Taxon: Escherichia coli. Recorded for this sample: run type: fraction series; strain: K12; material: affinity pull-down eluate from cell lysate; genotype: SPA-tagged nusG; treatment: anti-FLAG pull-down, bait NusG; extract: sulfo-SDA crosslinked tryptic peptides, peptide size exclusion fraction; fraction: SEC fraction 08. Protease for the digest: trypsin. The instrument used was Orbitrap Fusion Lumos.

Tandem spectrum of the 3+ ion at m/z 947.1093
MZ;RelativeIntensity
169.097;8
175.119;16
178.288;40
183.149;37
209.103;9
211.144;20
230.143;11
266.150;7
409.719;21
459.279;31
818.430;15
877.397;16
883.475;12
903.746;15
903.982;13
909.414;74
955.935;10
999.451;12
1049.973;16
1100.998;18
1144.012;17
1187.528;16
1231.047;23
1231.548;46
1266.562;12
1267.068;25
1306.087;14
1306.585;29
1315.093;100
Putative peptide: LPPASSSTTSGASNTSSTSQGDIMDQRR - strong, 90%
Mods: none | Elemental formula: C111H187N37O48S | Calculated mass: 2838.3050 Da | Precursor error: +0.4 ppm | Backbone bonds with an ion: 12 of 27 | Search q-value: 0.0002 | Protein's organism: Escherichia coli | Residues the ladder does not order: S7-T8, G11-D22, I23-D25, Q26-R27
Assigned peaks: 1315.093 (y26^2), 909.414 (y27^3), 1231.548 (y24^2 isotope), 183.149 (a2), 459.279 (y3), 1306.585 (y26-NH3^2), 1267.068 (y25^2 isotope), 1231.047 (y24^2), 409.719 (y6^2), 211.144 (b2), 1144.012 (y22^2), 1187.528 (y23^2), 175.119 (y1), 1049.973 (y20^2), 818.430 (y6), 1306.087 (y26-H2O^2), 1266.562 (y25^2), 999.451 (y19^2), 230.143 (y3^2), 955.935 (y18^2), 169.097 (int. PA), 266.150 (int. PPA)